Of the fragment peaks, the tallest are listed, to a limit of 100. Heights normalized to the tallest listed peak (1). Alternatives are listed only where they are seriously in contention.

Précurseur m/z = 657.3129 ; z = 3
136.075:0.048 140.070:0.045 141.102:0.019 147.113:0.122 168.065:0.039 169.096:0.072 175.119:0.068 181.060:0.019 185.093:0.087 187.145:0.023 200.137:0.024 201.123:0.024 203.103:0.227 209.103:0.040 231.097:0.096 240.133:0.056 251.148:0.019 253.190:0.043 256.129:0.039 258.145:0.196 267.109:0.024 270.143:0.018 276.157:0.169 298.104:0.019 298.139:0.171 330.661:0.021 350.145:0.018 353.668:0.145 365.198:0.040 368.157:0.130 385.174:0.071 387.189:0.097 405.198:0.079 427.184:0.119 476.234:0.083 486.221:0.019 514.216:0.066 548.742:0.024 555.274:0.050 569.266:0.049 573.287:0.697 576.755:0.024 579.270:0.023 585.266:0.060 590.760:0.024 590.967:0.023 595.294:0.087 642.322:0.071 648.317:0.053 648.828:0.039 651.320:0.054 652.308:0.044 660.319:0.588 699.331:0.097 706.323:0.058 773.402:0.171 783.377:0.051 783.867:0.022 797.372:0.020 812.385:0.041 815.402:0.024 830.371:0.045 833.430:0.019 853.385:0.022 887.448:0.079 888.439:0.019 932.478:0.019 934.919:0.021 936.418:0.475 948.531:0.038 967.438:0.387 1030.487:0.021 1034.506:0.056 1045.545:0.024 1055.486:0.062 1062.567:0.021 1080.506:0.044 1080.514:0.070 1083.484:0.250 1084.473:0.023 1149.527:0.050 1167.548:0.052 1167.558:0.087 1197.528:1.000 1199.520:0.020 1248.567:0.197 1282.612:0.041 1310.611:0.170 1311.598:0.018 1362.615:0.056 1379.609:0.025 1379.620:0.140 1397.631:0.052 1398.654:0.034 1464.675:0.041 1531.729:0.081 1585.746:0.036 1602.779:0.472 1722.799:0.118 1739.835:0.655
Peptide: TEHARPEDFNISPAEEK
How sure: very strong
Not ruled out: n/a
PTMs: none
Molecular formula: C84H128N24O31
Calculated monoisotopic mass: 1968.9177 Da
Error: -0.4 ppm
Share of listed intensity explained: 74%
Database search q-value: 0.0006
Species: Sordaria macrospora
Neutral mass: 1968.917 Da
Order taken from the database: T1-E2, P6-E7
Labelled peaks: 147.113 (y1); 276.157 (y2); 405.198 (y3); 203.103 (y3++); 476.234 (y4); 573.287 (y5); 660.319 (y6); 330.661 (y6++); 773.402 (y7); 887.448 (y8); 1034.506 (y9); 1149.527 (y10); 1531.729 (y13); 1602.779 (y14); 1739.835 (y15); 231.097 (b2); 368.157 (b3); 595.294 (b5); 936.418 (b8); 1083.484 (b9); 1197.528 (b10); 1310.611 (b11); 1397.631 (b12); 699.331 (b12++); 783.377 (b14++); 258.145 (y2-H2O); 387.189 (y3-H2O); 555.274 (y5-H2O); 1585.746 (y14-NH3); 1722.799 (y15-NH3); 350.145 (b3-H2O); 590.760 (b10-NH3++); 1379.620 (b12-H2O); 1055.486 (a9); 1282.612 (a11); 141.102 (int. PA-CO); 169.096 (int. PA); 185.093 (int. SP); 201.123 (int. IS); 209.103 (int. HA); 256.129 (int. SPA); 267.109 (int. EH); 298.139 (int. PAE); 385.174 (int. SPAE); 427.184 (int. PAEE)

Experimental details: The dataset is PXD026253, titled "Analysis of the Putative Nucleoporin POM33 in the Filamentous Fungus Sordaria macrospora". The sample derives from Sordaria macrospora. The study asks which proteins interact with the putative nucleoporin POM33 in Sordaria macrospora, and whether it anchors the STRIPAK complex. TagRFP-T pulldowns from a POM33-TagRFP-T complemented deletion strain were compared with a free TagRFP-T control strain, with three biological replicates in two independent experiments, followed by label-free quantification. Sample details: material: mycelium; medium: biomalt maize medium (BMM), liquid; time: 3 days growth; extract: anti-TagRFP-T pulldown, in-gel tryptic digest. Protein cleavage by trypsin. Run on Q Exactive HF. Peaks come from MaxQuant's processed lists, in which most multiply charged fragments are given as 1+.